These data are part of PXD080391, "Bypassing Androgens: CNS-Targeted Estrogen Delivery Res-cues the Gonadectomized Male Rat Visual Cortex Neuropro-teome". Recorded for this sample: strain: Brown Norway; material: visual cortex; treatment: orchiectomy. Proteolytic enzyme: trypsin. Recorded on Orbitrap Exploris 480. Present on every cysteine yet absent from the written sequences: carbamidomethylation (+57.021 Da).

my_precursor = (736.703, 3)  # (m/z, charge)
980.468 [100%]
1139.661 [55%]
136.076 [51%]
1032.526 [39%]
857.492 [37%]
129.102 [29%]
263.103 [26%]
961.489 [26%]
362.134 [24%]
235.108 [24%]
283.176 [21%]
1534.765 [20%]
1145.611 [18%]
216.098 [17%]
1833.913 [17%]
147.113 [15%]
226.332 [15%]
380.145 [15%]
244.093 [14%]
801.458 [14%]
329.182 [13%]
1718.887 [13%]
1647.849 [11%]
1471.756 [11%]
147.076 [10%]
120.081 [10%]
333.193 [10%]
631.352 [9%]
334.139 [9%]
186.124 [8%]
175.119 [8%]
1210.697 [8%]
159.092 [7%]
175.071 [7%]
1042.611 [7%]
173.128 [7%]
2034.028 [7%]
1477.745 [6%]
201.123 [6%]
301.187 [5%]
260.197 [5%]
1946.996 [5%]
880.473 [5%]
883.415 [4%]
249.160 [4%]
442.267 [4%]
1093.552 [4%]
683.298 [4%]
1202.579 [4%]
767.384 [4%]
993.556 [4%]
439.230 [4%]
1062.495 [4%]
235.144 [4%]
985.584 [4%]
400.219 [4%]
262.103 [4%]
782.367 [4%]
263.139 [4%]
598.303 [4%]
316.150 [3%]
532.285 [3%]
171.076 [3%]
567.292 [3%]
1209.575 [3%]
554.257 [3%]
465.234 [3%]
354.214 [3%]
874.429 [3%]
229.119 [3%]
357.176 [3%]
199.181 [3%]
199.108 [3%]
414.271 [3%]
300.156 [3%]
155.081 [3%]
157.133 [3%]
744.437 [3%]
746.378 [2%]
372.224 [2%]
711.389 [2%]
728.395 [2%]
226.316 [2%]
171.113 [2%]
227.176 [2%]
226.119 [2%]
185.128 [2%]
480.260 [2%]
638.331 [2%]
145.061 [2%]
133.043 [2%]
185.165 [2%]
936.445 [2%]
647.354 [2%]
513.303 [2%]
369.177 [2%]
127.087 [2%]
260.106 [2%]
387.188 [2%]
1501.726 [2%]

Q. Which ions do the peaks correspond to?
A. y1 (147.11), y2 (333.19), y3 (480.26), y4 (567.29), y5 (638.33), y12 (1477.75), y13 (1534.77), y14 (1647.85), y15 (1718.89), y16 (1833.91), y17 (1947.00), y18 (2034.03), b2 (175.07), b3 (262.10), y1-H2O (129.10), b3-H2O (244.09), b4-H2O (357.18), a2 (147.08), imm. F (120.08), imm. W (159.09)

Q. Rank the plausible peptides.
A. {"SSSLDALGPARKEEEASFWK": "very high, 99%"}
Probable second peptide in the scan: ESYIPTVEDTYR/2 at m/z 736.85, with y1 (175.12), b3 (380.15), y3 (439.23), y4 (554.26), y5 (683.30), y6 (782.37), y7 (883.42), y8 (980.47), y9 (1093.55)